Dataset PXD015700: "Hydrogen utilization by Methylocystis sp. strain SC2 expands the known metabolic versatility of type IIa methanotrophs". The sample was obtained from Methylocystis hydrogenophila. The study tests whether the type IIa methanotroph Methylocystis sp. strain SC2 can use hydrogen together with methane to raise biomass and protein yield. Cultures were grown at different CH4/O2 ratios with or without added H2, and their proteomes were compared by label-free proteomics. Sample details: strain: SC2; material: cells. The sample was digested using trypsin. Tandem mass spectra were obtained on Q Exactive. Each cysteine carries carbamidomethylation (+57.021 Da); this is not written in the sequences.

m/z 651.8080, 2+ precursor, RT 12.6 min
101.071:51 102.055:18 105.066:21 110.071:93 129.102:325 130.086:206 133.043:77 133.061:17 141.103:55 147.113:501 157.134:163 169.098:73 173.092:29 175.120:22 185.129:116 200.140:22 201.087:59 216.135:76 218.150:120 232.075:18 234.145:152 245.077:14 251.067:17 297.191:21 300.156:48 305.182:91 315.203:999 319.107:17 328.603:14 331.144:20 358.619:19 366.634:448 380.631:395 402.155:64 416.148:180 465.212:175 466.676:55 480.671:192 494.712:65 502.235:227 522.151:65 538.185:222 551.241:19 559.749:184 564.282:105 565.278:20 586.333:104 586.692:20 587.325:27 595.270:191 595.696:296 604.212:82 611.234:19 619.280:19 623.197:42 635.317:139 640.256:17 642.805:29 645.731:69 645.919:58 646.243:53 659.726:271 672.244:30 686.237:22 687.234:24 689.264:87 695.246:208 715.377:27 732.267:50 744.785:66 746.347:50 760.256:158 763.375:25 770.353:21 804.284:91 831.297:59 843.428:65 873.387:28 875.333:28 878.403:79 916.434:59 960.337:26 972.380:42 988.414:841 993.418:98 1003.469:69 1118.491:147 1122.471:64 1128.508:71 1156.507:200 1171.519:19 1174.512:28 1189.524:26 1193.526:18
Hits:
1) LADCQERDPAK, probability 99%
Error: -1.5 ppm
Cleavages seen: 10 of 10
Peak assignments: y1 at 147.113, y2 at 218.150, y3 at 315.203, y5 at 586.333, y6 at 715.377, y7 at 843.428, y8 at 1003.469, y8 2+ at 502.235, y9 at 1118.491, y9 2+ at 559.749, y10 at 1189.524, y10 2+ at 595.270, b2 at 185.129, b3 at 300.156, b7 at 873.387, b8 at 988.414, b8 2+ at 494.712, b10 at 1156.507, y1-H2O at 129.102, y1-NH3 at 130.086, y2-H2O at 200.140, y3-H2O at 297.191, y9-NH3 2+ at 551.241, y10-H2O at 1171.519, a2 at 157.134, a10 at 1128.508, precursor-H2O 2+ at 642.805, internal PA-CO at 141.103, internal PA at 169.098, immonium Q at 101.071, immonium E at 102.055, immonium C(cam) at 133.043